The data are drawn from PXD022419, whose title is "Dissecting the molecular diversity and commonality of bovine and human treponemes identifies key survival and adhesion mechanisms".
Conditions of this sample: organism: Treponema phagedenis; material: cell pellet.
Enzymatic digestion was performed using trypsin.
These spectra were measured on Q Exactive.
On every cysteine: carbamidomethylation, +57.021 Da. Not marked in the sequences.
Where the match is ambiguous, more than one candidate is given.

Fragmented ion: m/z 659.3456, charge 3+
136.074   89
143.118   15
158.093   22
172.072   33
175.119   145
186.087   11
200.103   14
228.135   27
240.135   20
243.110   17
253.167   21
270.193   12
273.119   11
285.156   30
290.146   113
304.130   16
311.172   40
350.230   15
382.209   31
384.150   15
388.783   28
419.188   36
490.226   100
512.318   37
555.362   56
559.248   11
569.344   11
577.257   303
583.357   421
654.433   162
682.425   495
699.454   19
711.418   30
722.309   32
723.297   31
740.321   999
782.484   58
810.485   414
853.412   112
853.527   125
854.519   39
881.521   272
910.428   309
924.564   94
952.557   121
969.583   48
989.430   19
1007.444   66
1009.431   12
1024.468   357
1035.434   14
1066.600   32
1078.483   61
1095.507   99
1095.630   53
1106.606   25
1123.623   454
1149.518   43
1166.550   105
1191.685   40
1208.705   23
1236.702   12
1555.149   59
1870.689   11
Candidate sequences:
1. IRELAVQAANGIYSAEDR (prob. 0.70)
2. LRELAVQAANGIYSAEDR (prob. 0.25)
Marked peaks (top candidate): 136.07 (immonium Y); 158.09 (y1-NH3); 172.07 (NG internal); 175.12 (y1); 186.09 (AN internal); 200.10 (QA internal); 228.14 (VQ internal); 243.11 (ANG internal); 253.17 (b2-NH3); 270.19 (b2); 273.12 (y2-NH3); 285.16 (NGI internal); 290.15 (y2); 382.21 (b3-NH3); 419.19 (y3); 490.23 (y4); 512.32 (b4); 555.36 (a5); 559.25 (y5-H2O); 577.26 (y5); 583.36 (b5); 654.43 (a6); 682.43 (b6); 722.31 (y6-H2O); 723.30 (y6-NH3); 740.32 (y6); 782.48 (a7); 810.49 (b7); 853.41 (y7); 853.53 (a8); 881.52 (b8); 910.43 (y8); 924.56 (a9); 952.56 (b9); 1007.44 (y9-NH3); 1024.47 (y9); 1066.60 (b10); 1078.48 (y10-NH3); 1095.51 (y10); 1095.63 (a11); 1106.61 (b11-NH3); 1123.62 (b11); 1149.52 (y11-NH3); 1166.55 (y11); 1208.71 (a12); 1236.70 (b12)